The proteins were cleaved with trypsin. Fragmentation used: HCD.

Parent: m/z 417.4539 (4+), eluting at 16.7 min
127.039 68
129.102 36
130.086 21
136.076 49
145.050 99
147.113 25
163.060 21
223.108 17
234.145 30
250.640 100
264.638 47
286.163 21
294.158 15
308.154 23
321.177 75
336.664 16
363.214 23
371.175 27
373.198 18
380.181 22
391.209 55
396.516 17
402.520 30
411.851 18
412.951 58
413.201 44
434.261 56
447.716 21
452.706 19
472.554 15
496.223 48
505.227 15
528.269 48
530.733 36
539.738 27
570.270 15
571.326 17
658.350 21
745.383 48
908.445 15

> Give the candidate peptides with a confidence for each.
RFSHSGSYSSHISSK (confidence 0.99)

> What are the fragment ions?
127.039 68 ?
129.102 36 y1-H2O
130.086 21 y1-NH3
136.076 49 imm(Y)
145.050 99 ?
147.113 25 y1
163.060 21 ?
223.108 17 ?
234.145 30 y2
250.640 100 ?
264.638 47 b4++
286.163 21 y5++
294.158 15 ?
308.154 23 b5++
321.177 75 y3
336.664 16 b6++
363.214 23 a3
371.175 27 b7-H2O++
373.198 18 y7++
380.181 22 b7++
391.209 55 b3
396.516 17 ?
402.520 30 ?
411.851 18 b11+++
412.951 58 parent-H2O++++
413.201 44 parent-NH3++++
434.261 56 y4
447.716 21 ?
452.706 19 b8-H2O++
472.554 15 ?
496.223 48 b9-H2O++
505.227 15 b9++
528.269 48 b4
530.733 36 ?
539.738 27 b10-H2O++
570.270 15 y11++
571.326 17 y5
658.350 21 y6
745.383 48 y7
908.445 15 y8

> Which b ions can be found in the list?
b3, b4, b5, b6, b7, b9 and b11.

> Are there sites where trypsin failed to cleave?
1; cleavage was missed after R1.